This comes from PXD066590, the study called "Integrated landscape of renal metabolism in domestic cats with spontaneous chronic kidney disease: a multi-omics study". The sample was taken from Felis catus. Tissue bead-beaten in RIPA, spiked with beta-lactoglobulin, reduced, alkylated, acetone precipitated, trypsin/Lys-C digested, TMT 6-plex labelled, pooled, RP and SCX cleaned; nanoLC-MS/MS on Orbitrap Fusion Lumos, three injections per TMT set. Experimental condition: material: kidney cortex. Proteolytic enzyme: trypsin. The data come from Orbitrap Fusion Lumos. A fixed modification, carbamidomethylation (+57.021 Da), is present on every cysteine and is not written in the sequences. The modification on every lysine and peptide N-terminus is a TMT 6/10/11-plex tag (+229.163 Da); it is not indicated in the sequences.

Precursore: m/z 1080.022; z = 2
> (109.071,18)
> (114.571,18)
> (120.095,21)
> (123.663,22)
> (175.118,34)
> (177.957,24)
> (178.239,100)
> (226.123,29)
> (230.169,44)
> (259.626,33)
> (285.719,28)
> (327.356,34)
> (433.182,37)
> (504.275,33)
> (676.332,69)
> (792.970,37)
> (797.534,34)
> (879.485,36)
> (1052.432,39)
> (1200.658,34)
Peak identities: 175.118 is y1, 504.275 is y4, 879.485 is y7, 676.332 is b4, 1052.432 is b7, 230.169 is whole tag
Leading candidate: TTEDSCELDLVYVTER
Assignment confidence: probable, 90%
Mods: only the fixed ones
Molecular formula: C88[13C]4H148N21[15N]O35S
Cleavages seen: 5 of 15
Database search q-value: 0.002
Taxon: Felis catus
Measured neutral mass: 2158.029 Da
Residues the ladder does not order: T1-D4, S5-E7, L8-D9, L10-Y12, V13-E15